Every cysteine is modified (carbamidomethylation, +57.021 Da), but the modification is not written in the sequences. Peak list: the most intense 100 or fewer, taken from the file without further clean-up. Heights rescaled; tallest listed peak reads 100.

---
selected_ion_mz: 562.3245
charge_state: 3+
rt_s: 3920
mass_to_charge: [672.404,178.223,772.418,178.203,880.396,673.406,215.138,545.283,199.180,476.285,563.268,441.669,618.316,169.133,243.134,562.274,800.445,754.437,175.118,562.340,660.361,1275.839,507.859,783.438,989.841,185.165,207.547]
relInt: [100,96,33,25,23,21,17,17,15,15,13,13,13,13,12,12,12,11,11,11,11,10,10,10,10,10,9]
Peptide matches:
  SSK[GG]ELLLQPVTISR (confidence 90%)
Modified residues: a diglycine remnant of ubiquitin on K3 | Formula: C73H129N21O24 | Calculated mass: 1683.9519 Da | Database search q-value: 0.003 | Organism: Homo sapiens | Neutral mass: 1683.952 Da | Order not shown by the fragments: S1-L6, L7-Q8, P9-V10, T11-S13
Fragment ions: 175.12 (y1), 476.29 (y4), 672.40 (y6), 673.41 (y6+i), 772.42 (b6), 783.44 (y7-NH3)

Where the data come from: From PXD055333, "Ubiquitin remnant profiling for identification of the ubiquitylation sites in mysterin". The sample analysed here came from Homo sapiens. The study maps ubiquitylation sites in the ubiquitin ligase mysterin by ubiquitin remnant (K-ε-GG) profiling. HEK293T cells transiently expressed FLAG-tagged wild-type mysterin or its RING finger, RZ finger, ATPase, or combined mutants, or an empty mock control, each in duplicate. Digestion of the proteins employed trypsin. For these measurements the instrument was Orbitrap Fusion Lumos and fragmentation was done by HCD.